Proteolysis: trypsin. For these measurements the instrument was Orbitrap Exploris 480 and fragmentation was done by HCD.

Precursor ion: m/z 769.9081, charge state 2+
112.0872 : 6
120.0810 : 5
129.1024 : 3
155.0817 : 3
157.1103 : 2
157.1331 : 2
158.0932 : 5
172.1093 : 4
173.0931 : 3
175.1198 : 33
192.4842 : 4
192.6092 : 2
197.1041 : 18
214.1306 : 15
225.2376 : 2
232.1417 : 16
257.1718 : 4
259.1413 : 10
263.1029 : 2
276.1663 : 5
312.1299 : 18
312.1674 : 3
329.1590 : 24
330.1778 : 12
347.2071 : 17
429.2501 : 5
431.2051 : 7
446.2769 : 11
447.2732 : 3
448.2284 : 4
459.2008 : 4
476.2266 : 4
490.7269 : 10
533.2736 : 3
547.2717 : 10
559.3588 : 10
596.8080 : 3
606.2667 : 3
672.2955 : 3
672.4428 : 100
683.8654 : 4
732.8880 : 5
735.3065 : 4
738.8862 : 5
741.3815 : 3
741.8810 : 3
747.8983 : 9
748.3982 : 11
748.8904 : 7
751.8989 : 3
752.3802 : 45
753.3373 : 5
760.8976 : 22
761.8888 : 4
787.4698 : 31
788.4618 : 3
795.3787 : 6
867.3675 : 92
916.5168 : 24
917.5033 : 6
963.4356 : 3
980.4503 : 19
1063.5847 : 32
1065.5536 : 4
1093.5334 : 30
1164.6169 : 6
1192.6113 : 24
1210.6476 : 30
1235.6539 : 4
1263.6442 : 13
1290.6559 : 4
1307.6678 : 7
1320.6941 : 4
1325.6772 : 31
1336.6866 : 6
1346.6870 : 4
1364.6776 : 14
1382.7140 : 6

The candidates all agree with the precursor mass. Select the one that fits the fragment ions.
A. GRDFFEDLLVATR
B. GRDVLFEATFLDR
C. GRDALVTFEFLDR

Best fit: A
Per candidate, the matched b and y ions number 23 for A, 7 for B and 7 for C.

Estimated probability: 99%
Peak labels:
ion	m/z
y6	672.4428
b7	867.3675
y1	175.1198
y9	1063.5847
y11	1325.6772
y7	787.4698
b9	1093.5334
y10	1210.6476
b10	1192.6113
y8	916.5168
b3	329.1590
precursor-H2O++	760.8976
b8	980.4503
b2-NH3	197.1041
b3-NH3	312.1299
y3	347.2071
b2	214.1306
b12	1364.6776
b11	1263.6442
y3-NH3	330.1778
y4	446.2769
b8++	490.7269
y2-NH3	259.1413
b9++	547.2717
y5	559.3588
y11-H2O	1307.6678
a12	1336.6866
imm R-NH3	112.0872
a10	1164.6169
y2	276.1663
y4-NH3	429.2501
imm F	120.0810
y1-NH3	158.0932
y12-NH3++	732.8880
b12-H2O	1346.6870
a11	1235.6539
b6-NH3	735.3065
b4	476.2266
b4-NH3	459.2008
int. AT-H2O	155.0817
int. AT	173.0931
b10++	596.8080
b8-NH3	963.4356
b5-NH3	606.2667
y1-H2O	157.1103
int. DF	263.1029